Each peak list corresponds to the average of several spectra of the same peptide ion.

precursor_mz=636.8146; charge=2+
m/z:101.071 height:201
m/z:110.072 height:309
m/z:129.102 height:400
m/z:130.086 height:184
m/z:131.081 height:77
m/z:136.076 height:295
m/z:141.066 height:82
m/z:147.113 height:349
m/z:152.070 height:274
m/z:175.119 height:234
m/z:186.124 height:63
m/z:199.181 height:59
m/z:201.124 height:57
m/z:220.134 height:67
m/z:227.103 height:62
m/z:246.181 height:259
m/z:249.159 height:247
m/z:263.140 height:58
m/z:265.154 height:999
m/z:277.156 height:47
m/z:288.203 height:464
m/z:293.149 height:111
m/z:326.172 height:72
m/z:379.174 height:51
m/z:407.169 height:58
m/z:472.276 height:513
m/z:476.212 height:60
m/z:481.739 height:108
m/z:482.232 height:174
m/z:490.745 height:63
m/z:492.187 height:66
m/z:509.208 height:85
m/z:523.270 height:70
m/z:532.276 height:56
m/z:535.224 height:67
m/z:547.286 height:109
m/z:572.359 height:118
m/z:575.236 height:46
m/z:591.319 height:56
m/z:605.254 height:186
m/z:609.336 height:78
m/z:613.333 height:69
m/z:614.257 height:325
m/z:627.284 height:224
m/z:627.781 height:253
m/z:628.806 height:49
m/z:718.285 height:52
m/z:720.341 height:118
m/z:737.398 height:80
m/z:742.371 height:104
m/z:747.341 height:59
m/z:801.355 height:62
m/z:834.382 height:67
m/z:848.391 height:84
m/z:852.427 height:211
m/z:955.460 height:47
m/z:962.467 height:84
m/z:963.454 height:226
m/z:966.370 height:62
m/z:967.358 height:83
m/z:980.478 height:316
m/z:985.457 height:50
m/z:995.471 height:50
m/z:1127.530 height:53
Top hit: Y[Oxidation]IQDQHPEVK
Conf.: 0.99
Elemental formula: C56H85N15O19
Calculated mass: 1271.6146 Da
Intensity explained: 59%
Bonds covered: 8 of 9
Protein's organism: Escherichia coli
Order not shown by the fragments: P7-E8
Peak assignments:
m/z:101.071 height:201 ion:imm. Q
m/z:110.072 height:309 ion:imm. H
m/z:129.102 height:400 ion:y1-H2O
m/z:130.086 height:184 ion:y1-NH3
m/z:131.081 height:77 ion:unassigned
m/z:136.076 height:295 ion:imm. Y
m/z:141.066 height:82 ion:unassigned
m/z:147.113 height:349 ion:y1
m/z:152.070 height:274 ion:a1
m/z:175.119 height:234 ion:unassigned
m/z:186.124 height:63 ion:unassigned
m/z:199.181 height:59 ion:unassigned
m/z:201.124 height:57 ion:unassigned
m/z:220.134 height:67 ion:unassigned
m/z:227.103 height:62 ion:PE internal
m/z:246.181 height:259 ion:y2
m/z:249.159 height:247 ion:unassigned
m/z:263.140 height:58 ion:unassigned
m/z:265.154 height:999 ion:a2
m/z:277.156 height:47 ion:unassigned
m/z:288.203 height:464 ion:unassigned
m/z:293.149 height:111 ion:b2
m/z:326.172 height:72 ion:PEV internal
m/z:379.174 height:51 ion:unassigned
m/z:407.169 height:58 ion:unassigned
m/z:472.276 height:513 ion:y4
m/z:476.212 height:60 ion:unassigned
m/z:481.739 height:108 ion:y8-H2O²⁺
m/z:482.232 height:174 ion:y8-NH3²⁺
m/z:490.745 height:63 ion:y8²⁺
m/z:492.187 height:66 ion:unassigned
m/z:509.208 height:85 ion:QDQH internal
m/z:523.270 height:70 ion:unassigned
m/z:532.276 height:56 ion:unassigned
m/z:535.224 height:67 ion:unassigned
m/z:547.286 height:109 ion:y9²⁺
m/z:572.359 height:118 ion:unassigned
m/z:575.236 height:46 ion:unassigned
m/z:591.319 height:56 ion:y5-H2O
m/z:605.254 height:186 ion:unassigned
m/z:609.336 height:78 ion:y5
m/z:613.333 height:69 ion:unassigned
m/z:614.257 height:325 ion:unassigned
m/z:627.284 height:224 ion:unassigned
m/z:627.781 height:253 ion:unassigned
m/z:628.806 height:49 ion:unassigned
m/z:718.285 height:52 ion:unassigned
m/z:720.341 height:118 ion:unassigned
m/z:737.398 height:80 ion:y6
m/z:742.371 height:104 ion:unassigned
m/z:747.341 height:59 ion:unassigned
m/z:801.355 height:62 ion:b6
m/z:834.382 height:67 ion:unassigned
m/z:848.391 height:84 ion:unassigned
m/z:852.427 height:211 ion:y7
m/z:955.460 height:47 ion:unassigned
m/z:962.467 height:84 ion:y8-H2O
m/z:963.454 height:226 ion:y8-NH3
m/z:966.370 height:62 ion:unassigned
m/z:967.358 height:83 ion:unassigned
m/z:980.478 height:316 ion:y8
m/z:985.457 height:50 ion:unassigned
m/z:995.471 height:50 ion:unassigned
m/z:1127.530 height:53 ion:unassigned

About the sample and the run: Sample organism: Escherichia coli. The fragments were produced by HCD.